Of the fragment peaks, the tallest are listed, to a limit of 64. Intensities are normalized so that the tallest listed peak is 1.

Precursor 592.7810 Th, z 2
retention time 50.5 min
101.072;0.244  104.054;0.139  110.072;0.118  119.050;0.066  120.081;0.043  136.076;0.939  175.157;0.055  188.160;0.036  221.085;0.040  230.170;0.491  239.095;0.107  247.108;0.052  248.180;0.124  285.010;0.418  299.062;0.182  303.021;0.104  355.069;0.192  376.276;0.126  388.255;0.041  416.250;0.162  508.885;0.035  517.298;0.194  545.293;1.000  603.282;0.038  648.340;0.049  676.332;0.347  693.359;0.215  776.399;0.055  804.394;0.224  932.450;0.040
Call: (tmt)-WEMQQYA
Confidence in the match: 0.90
Runners-up: -
Formula: C51[13C]4H78N11[15N]O15S
Precursor error: -5.1 ppm
Share of listed intensity explained: 67%
Backbone bonds with an ion: 5 of 6
Protein match: Betaine--homocysteine S-methyltransferase 1 (bhmt, Q32LQ4)
Precursor neutral mass: 1183.547 Da
Specificity: one end was not made by the enzyme
Peak identities: {"101.072": "Imm-Q", "104.054": "Imm-M", "136.076": "Imm-Y", "230.170": "intact tag", "388.255": "a1", "416.250": "b1", "517.298": "a2", "545.293": "b2", "648.340": "a3", "676.332": "b3", "776.399": "a4", "804.394": "b4", "932.450": "b5"}

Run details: Sampled organism(s): Danio rerio. Experimental condition: material: liver; time: 21 days exposure. Protease: trypsin. Data were collected on Q Exactive.